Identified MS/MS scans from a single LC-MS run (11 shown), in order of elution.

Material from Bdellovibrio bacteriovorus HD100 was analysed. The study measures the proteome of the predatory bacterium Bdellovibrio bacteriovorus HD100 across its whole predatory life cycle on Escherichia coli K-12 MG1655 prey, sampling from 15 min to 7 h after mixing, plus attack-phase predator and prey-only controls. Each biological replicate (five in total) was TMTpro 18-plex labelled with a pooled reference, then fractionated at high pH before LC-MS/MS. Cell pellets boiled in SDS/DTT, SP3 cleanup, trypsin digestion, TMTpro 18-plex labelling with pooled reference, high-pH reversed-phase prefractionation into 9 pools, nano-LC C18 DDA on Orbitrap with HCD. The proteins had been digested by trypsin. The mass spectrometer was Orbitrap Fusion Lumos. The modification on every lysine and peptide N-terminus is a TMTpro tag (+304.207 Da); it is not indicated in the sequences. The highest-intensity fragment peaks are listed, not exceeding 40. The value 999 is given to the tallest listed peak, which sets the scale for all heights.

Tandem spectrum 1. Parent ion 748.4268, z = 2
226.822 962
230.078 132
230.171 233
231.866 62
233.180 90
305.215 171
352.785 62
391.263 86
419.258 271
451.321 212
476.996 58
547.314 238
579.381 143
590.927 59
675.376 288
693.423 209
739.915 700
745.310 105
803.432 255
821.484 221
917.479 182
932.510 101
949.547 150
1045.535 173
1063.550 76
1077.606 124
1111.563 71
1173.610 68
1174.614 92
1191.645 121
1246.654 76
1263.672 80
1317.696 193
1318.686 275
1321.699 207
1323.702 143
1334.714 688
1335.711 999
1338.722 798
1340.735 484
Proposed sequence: NQQQNQK
Conf.: 99%
Annotation:
739.92: parent-NH3²⁺
675.38: b3
419.26: b1
803.43: b4
547.31: b2
821.48: y4
451.32: y1
693.42: y3
917.48: b5
1045.54: b6
305.22: cleaved tag
949.55: y5
579.38: y2
1077.61: y6
932.51: y5-NH3
391.26: a1

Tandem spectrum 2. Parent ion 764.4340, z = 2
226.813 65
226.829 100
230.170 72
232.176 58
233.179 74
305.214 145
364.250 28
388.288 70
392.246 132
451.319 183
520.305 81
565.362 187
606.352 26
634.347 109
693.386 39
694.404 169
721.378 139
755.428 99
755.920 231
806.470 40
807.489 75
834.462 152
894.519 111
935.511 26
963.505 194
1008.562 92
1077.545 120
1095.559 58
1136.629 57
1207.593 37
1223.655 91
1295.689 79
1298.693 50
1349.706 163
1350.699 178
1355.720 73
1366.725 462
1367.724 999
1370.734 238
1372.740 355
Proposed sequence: SQNSLENK
Conf.: 99%
Annotation:
755.92: parent-NH3²⁺
963.51: b6
565.36: y2
451.32: y1
694.40: y3
834.46: b5
305.21: cleaved tag
721.38: b4
392.25: b1
1077.55: b7
894.52: y5
634.35: b3
755.43: parent-H2O²⁺
1008.56: y6
520.31: b2
807.49: y4
1136.63: y7
806.47: a5
693.39: a4
364.25: a1
606.35: a3
935.51: a6

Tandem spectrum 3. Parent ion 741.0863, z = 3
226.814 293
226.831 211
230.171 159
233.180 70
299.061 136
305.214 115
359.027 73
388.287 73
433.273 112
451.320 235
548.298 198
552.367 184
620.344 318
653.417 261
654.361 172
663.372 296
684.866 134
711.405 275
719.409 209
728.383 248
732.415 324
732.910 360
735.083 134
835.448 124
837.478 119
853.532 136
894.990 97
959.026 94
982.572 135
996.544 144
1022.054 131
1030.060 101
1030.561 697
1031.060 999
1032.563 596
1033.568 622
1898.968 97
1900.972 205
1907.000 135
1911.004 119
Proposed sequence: QDKSGDESLTTK
Conf.: 99%
Annotation:
620.34: b6²⁺
653.42: y3
728.38: b8²⁺
451.32: y1
548.30: b2
552.37: y2
853.53: y5
982.57: y6
684.87: b7²⁺
735.08: parent-H2O³⁺
835.45: b10²⁺
837.48: y10²⁺
305.21: cleaved tag
433.27: b1
894.99: y11²⁺

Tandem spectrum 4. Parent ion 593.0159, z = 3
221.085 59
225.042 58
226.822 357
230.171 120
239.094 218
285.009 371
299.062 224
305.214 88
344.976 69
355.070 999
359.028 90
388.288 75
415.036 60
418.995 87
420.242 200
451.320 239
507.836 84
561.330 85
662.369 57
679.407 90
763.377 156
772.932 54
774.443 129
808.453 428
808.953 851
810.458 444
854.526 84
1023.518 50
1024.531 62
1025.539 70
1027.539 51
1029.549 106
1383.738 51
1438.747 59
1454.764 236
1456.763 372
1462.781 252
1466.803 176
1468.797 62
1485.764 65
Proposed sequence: DVEDMKK
Conf.: 85%
Annotation:
451.32: y1
420.24: b1
763.38: b4
679.41: y6²⁺
305.21: cleaved tag
507.84: y3²⁺

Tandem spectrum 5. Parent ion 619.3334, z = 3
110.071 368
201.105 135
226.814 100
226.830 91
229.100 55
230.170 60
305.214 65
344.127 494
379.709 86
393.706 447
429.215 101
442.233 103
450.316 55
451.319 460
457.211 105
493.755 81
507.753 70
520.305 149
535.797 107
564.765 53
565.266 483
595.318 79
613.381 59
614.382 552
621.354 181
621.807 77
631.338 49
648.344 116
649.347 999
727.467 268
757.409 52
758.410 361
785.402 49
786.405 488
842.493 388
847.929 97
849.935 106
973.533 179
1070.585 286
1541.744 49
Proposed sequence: GGTEHPMDLYK
Conf.: 99%
Annotation:
649.35: b4
614.38: y2
344.13: int(PMD)
786.41: b5
565.27: b8²⁺
451.32: y1
393.71: b5²⁺
842.49: y4
110.07: immonium H
758.41: a5
1070.59: y6
727.47: y3
621.35: a4
973.53: y5
520.31: b3
201.11: int(PM-CO)
535.80: y6²⁺
457.21: int(PMDL)
442.23: b6²⁺
595.32: y7-H2O²⁺
621.81: b9²⁺
507.75: b7²⁺
305.21: cleaved tag
229.10: int(PM)
631.34: b4-H2O

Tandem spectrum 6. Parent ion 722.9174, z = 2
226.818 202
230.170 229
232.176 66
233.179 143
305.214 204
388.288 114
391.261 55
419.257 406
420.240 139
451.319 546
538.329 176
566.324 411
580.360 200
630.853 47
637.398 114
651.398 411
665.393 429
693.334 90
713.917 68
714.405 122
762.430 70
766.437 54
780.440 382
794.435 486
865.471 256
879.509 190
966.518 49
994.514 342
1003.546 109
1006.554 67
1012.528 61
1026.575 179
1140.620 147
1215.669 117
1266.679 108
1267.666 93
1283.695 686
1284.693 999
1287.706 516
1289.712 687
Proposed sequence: NFVEAEK
Conf.: 99%
Annotation:
451.32: y1
794.44: b4
665.39: b3
566.32: b2
651.40: y3
419.26: b1
780.44: y4
994.51: b6
865.47: b5
305.21: cleaved tag
580.36: y2
879.51: y5
1026.58: y6
538.33: a2
714.41: parent-NH3²⁺
637.40: a3
762.43: y4-H2O
713.92: parent-H2O²⁺
391.26: a1
766.44: a4
966.52: a6

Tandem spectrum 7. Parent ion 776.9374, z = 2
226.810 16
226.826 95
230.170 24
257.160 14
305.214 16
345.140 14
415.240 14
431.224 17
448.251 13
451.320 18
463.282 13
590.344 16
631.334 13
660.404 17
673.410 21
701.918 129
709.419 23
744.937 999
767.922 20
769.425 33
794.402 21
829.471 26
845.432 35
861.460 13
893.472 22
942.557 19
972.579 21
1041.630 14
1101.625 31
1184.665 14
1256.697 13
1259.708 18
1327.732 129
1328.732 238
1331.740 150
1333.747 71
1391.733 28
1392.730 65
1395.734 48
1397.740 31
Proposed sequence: M(+15.99)ENVVIVSSVR
Conf.: 90%
Annotation:
744.94: parent-CH4SO²⁺
1101.63: y10
829.47: b5-CH4SO
893.47: b5
972.58: y9
794.40: b4
942.56: b6-CH4SO
660.40: y6
431.22: y4-NH3
305.21: cleaved tag
1041.63: b7-CH4SO
257.16: y2-NH3
631.33: b3-CH4SO
448.25: y4

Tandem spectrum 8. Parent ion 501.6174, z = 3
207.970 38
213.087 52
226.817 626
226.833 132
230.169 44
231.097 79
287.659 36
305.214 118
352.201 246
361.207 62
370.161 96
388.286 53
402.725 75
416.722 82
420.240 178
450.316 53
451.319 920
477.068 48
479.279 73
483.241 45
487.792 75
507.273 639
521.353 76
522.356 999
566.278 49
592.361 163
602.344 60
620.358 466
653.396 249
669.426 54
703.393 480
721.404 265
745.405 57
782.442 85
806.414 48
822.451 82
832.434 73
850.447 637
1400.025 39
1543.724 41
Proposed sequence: DSLTEMAK
Conf.: 99%
Annotation:
522.36: y2
451.32: y1
507.27: b2
850.45: b5
703.39: b4-H2O
620.36: b3
721.40: b4
653.40: y3
420.24: b1
592.36: a3
305.21: cleaved tag
782.44: y4
822.45: a5
231.10: int(TE)
479.28: a2
832.43: b5-H2O
602.34: b3-H2O
213.09: int(TE-H2O)

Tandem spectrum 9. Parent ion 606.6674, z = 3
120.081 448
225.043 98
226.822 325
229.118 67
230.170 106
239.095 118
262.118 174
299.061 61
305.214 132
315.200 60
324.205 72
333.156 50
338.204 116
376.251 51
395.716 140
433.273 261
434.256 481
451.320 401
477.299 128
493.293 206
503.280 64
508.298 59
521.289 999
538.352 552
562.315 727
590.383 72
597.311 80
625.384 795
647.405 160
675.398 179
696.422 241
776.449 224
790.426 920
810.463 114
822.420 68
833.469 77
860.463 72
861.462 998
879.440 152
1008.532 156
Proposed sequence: QEIDAFNASSK
Conf.: 99%
Annotation:
861.46: b5
790.43: b4
625.38: y3
562.32: b2
538.35: y2
120.08: immonium F
451.32: y1
433.27: b1
696.42: y4
675.40: b3
262.12: int(FN)
647.41: a3
1008.53: b6
305.21: cleaved tag
810.46: y5
833.47: a5
229.12: int(ID)
333.16: int(AFN)

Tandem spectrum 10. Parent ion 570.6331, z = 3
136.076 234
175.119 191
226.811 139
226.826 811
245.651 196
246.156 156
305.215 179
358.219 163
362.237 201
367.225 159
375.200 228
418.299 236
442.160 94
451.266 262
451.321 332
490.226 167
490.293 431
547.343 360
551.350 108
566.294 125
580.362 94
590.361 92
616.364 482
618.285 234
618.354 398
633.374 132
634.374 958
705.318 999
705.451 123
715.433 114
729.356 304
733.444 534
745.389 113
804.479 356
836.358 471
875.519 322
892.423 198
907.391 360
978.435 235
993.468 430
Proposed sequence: GQQVTYYDYIR
Conf.: 99%
Annotation:
490.29: b2
993.47: y7
618.35: b3
729.36: y5
451.27: y3
136.08: immonium Y
362.24: b1
892.42: y6
175.12: y1
305.22: cleaved tag
566.29: y4
442.16: int(YYD)
590.36: a3
Likely interfering peptide: LESVAAMSQDEAR, 3+, precursor 570.96. Ions: y2 246.16, y3 375.20, y4 490.23, b2 547.34, y5 618.29, b3 634.37, y6 705.32, b4 733.44, b5 804.48, y7 836.36, b6 875.52, y8 907.39, y9 978.44

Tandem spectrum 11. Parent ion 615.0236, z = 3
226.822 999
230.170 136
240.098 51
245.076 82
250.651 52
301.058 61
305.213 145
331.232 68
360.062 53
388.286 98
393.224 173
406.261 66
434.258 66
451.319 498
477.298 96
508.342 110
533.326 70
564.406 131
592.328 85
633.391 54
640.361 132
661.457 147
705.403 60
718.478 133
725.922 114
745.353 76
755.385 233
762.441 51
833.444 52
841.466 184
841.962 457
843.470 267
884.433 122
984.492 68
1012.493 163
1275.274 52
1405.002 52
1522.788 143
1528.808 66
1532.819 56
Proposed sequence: TAYDEQLGPIK
Conf.: 90%
Annotation:
451.32: y1
755.39: b4
1012.49: b6
661.46: y3
305.21: cleaved tag
718.48: y4
640.36: b3
564.41: y2
884.43: b5
477.30: b2
984.49: a6
331.23: y3²⁺
406.26: b1